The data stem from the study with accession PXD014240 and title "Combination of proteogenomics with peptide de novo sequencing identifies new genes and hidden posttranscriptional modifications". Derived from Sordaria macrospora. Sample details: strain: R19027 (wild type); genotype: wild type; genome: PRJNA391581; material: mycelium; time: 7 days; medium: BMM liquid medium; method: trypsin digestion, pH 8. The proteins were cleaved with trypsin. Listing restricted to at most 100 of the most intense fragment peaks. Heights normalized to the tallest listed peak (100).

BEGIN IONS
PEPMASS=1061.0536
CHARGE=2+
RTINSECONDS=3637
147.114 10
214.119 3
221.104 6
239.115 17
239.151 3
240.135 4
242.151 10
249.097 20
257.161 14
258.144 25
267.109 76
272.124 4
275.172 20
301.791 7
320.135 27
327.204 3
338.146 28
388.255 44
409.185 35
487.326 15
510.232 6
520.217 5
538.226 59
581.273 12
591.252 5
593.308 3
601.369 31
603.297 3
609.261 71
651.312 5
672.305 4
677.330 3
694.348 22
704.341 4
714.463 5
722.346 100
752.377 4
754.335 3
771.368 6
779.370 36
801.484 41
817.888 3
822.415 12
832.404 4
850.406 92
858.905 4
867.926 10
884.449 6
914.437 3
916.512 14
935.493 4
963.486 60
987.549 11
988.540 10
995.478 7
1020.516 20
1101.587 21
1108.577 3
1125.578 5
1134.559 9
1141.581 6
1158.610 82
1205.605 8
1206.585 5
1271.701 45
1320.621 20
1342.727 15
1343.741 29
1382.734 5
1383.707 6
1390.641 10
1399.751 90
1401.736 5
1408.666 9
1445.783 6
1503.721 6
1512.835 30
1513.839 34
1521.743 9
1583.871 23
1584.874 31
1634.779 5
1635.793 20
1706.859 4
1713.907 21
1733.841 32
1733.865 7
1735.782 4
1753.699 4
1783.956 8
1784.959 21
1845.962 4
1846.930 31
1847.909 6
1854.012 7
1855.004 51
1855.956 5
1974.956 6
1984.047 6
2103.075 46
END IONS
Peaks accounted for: 147.114 y1+ | 214.119 internal NV | 239.115 a2+ | 242.151 internal LQ | 249.097 b2-H2O+ | 257.161 y2-H2O+ | 258.144 y2-NH3+ | 267.109 b2+ | 272.124 internal EAA | 275.172 y2+ | 320.135 b3-H2O+ | 327.204 internal LNV | 338.146 b3+ | 388.255 y3+ | 409.185 b4+ | 487.326 y4+ | 510.232 a5+ | 520.217 b5-H2O+ | 538.226 b5+ | 591.252 b6-H2O+ | 601.369 y5+ | 603.297 b13++ | 609.261 b6+ | 694.348 a7+ | 704.341 b15++ | 714.463 y6+ | 722.346 b7+ | 779.370 b8+ | 801.484 y7+ | 817.888 b17++ | 822.415 a9+ | 832.404 b9-H2O+ | 850.406 b9+ | 858.905 b18-NH3++ | 916.512 y8+ | 935.493 a10+ | 963.486 b10+ | 987.549 y9+ | 1020.516 b11+ | 1101.587 y10+ | 1134.559 b12+ | 1141.581 y11-NH3+ | 1158.610 y11+ | 1205.605 b13+ | 1271.701 y12+ | 1320.621 b14+ | 1342.727 y13+ | 1382.734 y14-NH3+ | 1390.641 b15-NH3+ | 1399.751 y14+ | 1503.721 b16-NH3+ | 1512.835 y15+ | 1513.839 y15+ iso1 | 1583.871 y16+ | 1584.874 y16+ iso1 | 1634.779 b17+ | 1733.841 b18+ | 1783.956 y18+ | 1846.930 b19+ | 1855.004 y19+ | 1974.956 b20+ | 1984.047 y20+
Best candidate: HEAAEALGALGNADSLNVLQK, 0.99
PTMs: none
Chemical formula: C90H149N27O32
Protein match: Deoxyhypusine hydroxylase (LIA1, A0A8S9A426)
Location: 95-115
Residues the ladder does not order: none